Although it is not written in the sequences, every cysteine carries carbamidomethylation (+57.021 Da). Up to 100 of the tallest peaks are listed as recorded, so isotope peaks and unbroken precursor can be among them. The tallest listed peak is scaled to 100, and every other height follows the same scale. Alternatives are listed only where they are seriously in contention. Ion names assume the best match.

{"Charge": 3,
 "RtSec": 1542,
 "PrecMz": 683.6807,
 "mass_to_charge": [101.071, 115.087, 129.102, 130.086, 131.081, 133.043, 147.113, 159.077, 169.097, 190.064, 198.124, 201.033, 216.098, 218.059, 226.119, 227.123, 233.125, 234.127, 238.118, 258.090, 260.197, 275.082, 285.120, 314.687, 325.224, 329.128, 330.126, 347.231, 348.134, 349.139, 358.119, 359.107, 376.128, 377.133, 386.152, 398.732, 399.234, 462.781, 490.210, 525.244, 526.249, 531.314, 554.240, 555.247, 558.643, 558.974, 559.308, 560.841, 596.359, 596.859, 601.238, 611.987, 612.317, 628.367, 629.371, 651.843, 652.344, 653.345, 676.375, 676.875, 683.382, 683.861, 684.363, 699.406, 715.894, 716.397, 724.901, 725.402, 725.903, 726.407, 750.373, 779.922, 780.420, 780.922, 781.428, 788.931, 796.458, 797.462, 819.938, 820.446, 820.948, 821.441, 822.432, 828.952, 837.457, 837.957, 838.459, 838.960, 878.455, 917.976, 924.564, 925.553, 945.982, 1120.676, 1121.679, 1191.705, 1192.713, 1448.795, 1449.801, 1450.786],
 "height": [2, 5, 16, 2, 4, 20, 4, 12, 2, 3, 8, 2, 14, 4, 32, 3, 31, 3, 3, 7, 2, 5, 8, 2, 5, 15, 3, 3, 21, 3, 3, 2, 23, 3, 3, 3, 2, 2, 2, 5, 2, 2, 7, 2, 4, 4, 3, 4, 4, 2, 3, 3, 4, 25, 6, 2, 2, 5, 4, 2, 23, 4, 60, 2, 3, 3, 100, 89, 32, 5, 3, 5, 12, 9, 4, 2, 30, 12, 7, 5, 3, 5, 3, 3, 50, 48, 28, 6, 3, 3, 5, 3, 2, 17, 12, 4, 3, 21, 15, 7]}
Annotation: y1 = 147.113, y2 = 260.197, y3 = 347.231, y5 = 531.314, y6 = 628.367, y6 2+ = 314.687, y7 = 699.406, y8 = 796.458, y8 2+ = 398.732, y9 2+ = 462.781, y11 = 1120.676, y11 2+ = 560.841, y12 = 1191.705, y12 2+ = 596.359, y13 2+ = 676.375, y14 = 1448.795, y14 2+ = 724.901, y15 2+ = 788.931, y16 2+ = 837.457, y17 3+ = 611.987, y18 2+ = 945.982, b2 = 159.077, b3 = 216.098, b4 = 376.128, b6 = 601.238, y1-H2O = 129.102, y1-NH3 = 130.086, y14-H2O 2+ = 715.894, y15-H2O 2+ = 779.922, y15-NH3 2+ = 780.420, y16-NH3 2+ = 828.952, b4-H2O = 358.119, a2 = 131.081, a4 = 348.134, int(AP) = 169.097, int(GC-CO) = 190.064, int(PQ-CO) = 198.124, int(GC) = 218.059, int(PQ) = 226.119, int(CP) = 258.090, int(GGC) = 275.082, int(PVK) = 325.224, int(PCA) = 329.128, int(CPQ) = 386.152, int(PQPCA) = 554.240, int(PCAPVK) = 653.345, Q immonium = 101.071, C(cam) immonium = 133.043, int(PQ) isotope = 227.123, a4 isotope = 349.139, b4 isotope = 377.133, y8 2+ isotope = 399.234, int(PQPCA) isotope = 555.247, y12 2+ isotope = 596.859, y17 3+ isotope = 612.317, y6 isotope = 629.371, y13 2+ isotope = 676.875, y14-H2O 2+ isotope = 716.397, y14 2+ isotope = 725.402, y14 2+ 2nd isotope = 725.903, y14 2+ 3rd isotope = 726.407, y15-NH3 2+ isotope = 780.922, y15-NH3 2+ 2nd isotope = 781.428, y8 isotope = 797.462, y16 2+ isotope = 837.957, y16 2+ 2nd isotope = 838.459, y16 2+ 3rd isotope = 838.960, y11 isotope = 1121.679, y12 isotope = 1192.713, y14 isotope = 1449.801
Candidate peptides:
1) TGGCPQPCAPVKPAPPSSLK 0.99
Molecular formula: C88H145N25O27S2; Calculated mass: 2048.0183 Da; Error: +1.0 ppm; Intensity explained: 79%; Cleavages seen: 16 of 19

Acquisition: Sample conditions: run type: standard. MS/MS fragmentation: HCD. Material: synthetic peptides.